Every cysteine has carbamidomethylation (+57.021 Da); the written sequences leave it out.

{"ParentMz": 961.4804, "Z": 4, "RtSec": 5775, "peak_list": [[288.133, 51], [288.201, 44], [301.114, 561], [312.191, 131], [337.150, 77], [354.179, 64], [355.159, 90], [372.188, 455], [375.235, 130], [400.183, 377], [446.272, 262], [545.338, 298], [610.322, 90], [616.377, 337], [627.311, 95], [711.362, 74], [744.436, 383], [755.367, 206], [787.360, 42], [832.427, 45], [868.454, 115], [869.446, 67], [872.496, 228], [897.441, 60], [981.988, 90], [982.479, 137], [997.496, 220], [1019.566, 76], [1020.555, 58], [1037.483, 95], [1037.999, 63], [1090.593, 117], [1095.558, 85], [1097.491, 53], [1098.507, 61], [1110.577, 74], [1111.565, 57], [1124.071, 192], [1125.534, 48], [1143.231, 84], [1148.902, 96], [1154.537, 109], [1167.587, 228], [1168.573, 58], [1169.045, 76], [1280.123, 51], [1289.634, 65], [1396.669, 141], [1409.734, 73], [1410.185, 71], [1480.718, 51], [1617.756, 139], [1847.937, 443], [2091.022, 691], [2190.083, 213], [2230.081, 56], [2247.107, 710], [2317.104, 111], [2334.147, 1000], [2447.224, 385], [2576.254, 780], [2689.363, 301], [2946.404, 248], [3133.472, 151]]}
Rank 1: ADNVPITWEQIEISGVQDNAGRTEEAFQQAVASLR (confidence 99%)
PTMs: none; Chemical formula: C165H260N48O58; Theoretical neutral mass: 3841.8871 Da; Explained intensity: 83%; Backbone bonds with an ion: 23 of 34; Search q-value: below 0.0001; From protein: Isocitrate dehydrogenase [NAD] subunit 1, mitochondrial (SMACR_01458, A0A8S8ZN47); Location: 73-107; Taxon: Sordaria macrospora; Observed mass: 3841.892 Da
Assigned peaks:
y22: 2334.147
y24: 2576.254
y21: 2247.107
y19: 2091.022
b3: 301.114
a4: 372.188
y17: 1847.937
y23: 2447.224
y7: 744.436
b4: 400.183
y6: 616.377
y25: 2689.363
y5: 545.338
y4: 446.272
y27: 2946.404
y8: 872.496
y22 2+: 1167.587
y20: 2190.083
internal PITWEQ: 755.367
y21 2+: 1124.071
b12: 1396.669
internal PIT: 312.191
y3: 375.235
y10: 1090.593
y22-NH3: 2317.104
b10: 1154.537
y19-NH3 2+: 1037.483
internal PITWE: 627.311
b6: 610.322
y18 2+: 981.988
y20 2+: 1095.558
y9: 1019.566
b7: 711.362
a8: 869.446
b8: 897.441
y21-NH3: 2230.081
internal TW: 288.133
y24-NH3 2+: 1280.123
y2: 288.201

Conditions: Sample species: Sordaria macrospora. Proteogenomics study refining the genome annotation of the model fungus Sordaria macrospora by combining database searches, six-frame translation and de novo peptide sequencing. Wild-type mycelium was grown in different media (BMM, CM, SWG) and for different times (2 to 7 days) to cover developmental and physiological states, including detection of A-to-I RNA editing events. The sample: strain: R19027 (wild type); genotype: wild type; genome: PRJNA391581; material: mycelium; time: 7 days; medium: BMM liquid medium; method: trypsin digestion, pH 8. The protease here was trypsin.